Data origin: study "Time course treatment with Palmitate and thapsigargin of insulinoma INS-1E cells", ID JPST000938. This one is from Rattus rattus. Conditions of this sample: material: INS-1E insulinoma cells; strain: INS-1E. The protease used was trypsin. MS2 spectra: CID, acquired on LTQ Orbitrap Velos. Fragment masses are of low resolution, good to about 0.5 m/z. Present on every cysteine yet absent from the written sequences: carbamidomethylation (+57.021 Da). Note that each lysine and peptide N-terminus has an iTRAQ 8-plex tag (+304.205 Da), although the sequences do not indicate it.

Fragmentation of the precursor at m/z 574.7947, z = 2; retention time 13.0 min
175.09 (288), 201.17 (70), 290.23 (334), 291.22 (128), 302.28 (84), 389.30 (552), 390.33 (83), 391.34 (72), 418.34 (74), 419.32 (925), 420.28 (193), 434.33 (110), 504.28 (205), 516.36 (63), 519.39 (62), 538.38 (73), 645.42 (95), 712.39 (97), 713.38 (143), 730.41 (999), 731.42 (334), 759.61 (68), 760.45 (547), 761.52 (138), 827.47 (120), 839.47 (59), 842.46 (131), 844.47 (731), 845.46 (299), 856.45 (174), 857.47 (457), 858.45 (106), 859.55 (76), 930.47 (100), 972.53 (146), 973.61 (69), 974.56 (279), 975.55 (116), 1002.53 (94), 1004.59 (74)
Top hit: NPEDVDR (0.99)
Elemental formula: C40[13C]7H77N14[15N]O18 | Calculated monoisotopic mass: 1147.5776 Da | Error: -2.4 ppm | Intensity explained: 64% | Bond coverage: 6 of 6 | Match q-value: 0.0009 | Source protein: non-specific serine/threonine protein kinase (Csnk1e, Q99PS2) | Precursor neutral mass: 1147.575 Da | Order not shown by the fragments: none
What each peak is: 175.09 y1, 290.23 y2, 389.30 y3, 390.33 y3+i, 419.32 b1, 420.28 b1+i, 504.28 y4, 516.36 b2, 645.42 b3, 712.39 y6-18, 713.38 y6-17, 730.41 y6, 731.42 y6+i, 760.45 b4, 761.52 b4+i, 842.46 b5-17, 859.55 b5, 974.56 b6, 975.55 b6+i